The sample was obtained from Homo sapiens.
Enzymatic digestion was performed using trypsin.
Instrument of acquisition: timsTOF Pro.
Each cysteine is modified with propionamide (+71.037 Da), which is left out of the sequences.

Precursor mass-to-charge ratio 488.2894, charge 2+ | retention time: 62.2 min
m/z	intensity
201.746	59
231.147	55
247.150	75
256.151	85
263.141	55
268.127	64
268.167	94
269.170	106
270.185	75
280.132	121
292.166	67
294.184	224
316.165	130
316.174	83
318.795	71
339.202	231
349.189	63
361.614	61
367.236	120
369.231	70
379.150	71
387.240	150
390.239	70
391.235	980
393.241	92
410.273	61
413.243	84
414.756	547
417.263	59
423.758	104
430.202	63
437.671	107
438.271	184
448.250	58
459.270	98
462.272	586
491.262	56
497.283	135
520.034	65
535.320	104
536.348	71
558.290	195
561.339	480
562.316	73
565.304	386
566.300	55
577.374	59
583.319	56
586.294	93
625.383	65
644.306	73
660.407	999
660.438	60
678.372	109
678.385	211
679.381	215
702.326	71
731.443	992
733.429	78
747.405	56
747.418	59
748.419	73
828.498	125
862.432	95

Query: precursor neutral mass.
974.564 Da [(m/z − 1.00728) × 2].

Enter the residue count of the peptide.
It has 9 residues.

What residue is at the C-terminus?
Lysine (K)

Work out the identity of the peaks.
y(6) = 660.41, y(7) = 731.44, y(3) = 391.24, y(4) = 462.27, y(8) 2+ = 414.76, y(5) = 561.34, y(2) = 294.18, internal-PAVVA = 438.27, b(3) = 316.17, y(8) = 828.50, internal-PAVV = 367.24, internal-PAVVAP = 535.32, internal-PAV = 268.17

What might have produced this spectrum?
  FPAVVAPFK (confident)

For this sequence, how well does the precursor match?
Calculated m/z: 488.2867; error: +5.4 ppm.

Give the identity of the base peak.
m/z 660.407 is labelled y(6), which refers to the last 6 residues (VVAPFK), charge 1+.